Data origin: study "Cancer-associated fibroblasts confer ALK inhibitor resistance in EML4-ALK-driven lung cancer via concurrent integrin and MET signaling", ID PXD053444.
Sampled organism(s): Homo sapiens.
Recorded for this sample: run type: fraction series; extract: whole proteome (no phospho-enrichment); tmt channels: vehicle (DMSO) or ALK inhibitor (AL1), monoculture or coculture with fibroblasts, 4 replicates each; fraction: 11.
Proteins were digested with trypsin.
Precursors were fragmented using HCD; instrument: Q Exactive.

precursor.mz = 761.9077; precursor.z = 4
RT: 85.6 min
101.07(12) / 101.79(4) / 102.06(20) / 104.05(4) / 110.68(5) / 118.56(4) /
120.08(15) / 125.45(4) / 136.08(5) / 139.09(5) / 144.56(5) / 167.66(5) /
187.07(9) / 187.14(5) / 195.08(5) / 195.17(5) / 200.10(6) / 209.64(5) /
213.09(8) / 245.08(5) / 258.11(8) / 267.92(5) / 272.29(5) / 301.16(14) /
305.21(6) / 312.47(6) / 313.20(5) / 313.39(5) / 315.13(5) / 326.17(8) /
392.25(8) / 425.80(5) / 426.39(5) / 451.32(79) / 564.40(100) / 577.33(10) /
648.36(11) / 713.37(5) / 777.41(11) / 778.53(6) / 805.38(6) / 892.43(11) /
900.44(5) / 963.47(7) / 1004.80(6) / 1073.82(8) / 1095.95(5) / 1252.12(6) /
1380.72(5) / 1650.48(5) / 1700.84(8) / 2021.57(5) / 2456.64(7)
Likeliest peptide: [TMTpro]-SANAEDAQEFSDVERAIETLIK[TMTpro]
Confidence: 0.90
Modifications: a TMTpro tag on the N-terminus and a TMTpro tag on K22; Intensity explained: 62%; Backbone bonds with an ion: 9 of 21; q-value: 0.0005; Protein: Protein S100-A14 (S100A14, Q9HCY8); Position in protein: 6-27; Taxon: Homo sapiens; Order not shown by the fragments: A2-N3, Q8-E18, T19-L20
Annotated peaks: imm(Q) = 101.07, imm(E) = 102.06, imm(F) = 120.08, internal DA = 187.07, internal AQ = 200.10, internal ED = 245.08, internal QE = 258.11, whole tag = 305.21, internal NAE = 315.13, b1 = 392.25, y1 = 451.32, y2 = 564.40, b3 = 577.33, b4 = 648.36, b5 = 777.41, y4 = 778.53, b6 = 892.43, b7 = 963.47